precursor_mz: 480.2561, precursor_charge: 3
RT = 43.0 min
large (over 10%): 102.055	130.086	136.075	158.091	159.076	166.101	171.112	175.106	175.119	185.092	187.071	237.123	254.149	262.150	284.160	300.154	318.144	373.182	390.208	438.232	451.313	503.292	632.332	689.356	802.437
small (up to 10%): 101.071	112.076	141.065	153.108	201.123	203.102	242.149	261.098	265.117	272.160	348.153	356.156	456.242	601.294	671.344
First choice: TTVATYLGELQSR
Probability: 99%
Next best: none
Error: +0.1 ppm
Bond coverage: 8 of 12
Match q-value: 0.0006
Source protein: Apolipoprotein E (A0A2P1C6N5)
Protein positions: 162-174
Species: Ctenopharyngodon idella
Measured neutral mass: 1437.746 Da
What each peak is:
m/z 689.356: y6
m/z 136.075: immonium Y
m/z 503.292: y4
m/z 390.208: y3
m/z 175.119: y1
m/z 262.150: y2
m/z 254.149: internal TVA-18
m/z 284.160: b3-18
m/z 185.092: b2-18
m/z 102.055: immonium E
m/z 187.071: internal GE
m/z 632.332: y5
m/z 158.091: y1-17
m/z 802.437: y7
m/z 159.076: internal GE-28
m/z 175.106: a2
m/z 237.123: internal TY-28
m/z 171.112: internal VA
m/z 300.154: internal LGE
m/z 373.182: y3-17
m/z 272.160: internal TVA
m/z 203.102: b2
m/z 242.149: internal LQ
m/z 101.071: immonium Q
m/z 456.242: b5-18
m/z 201.123: internal TV
m/z 265.117: internal TY
m/z 671.344: y6-18

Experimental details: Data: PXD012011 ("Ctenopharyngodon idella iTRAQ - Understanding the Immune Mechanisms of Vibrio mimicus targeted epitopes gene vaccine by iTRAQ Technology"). The sample derives from Ctenopharyngodon idella. Proteins were proteolysed with trypsin. Recorded on Q Exactive.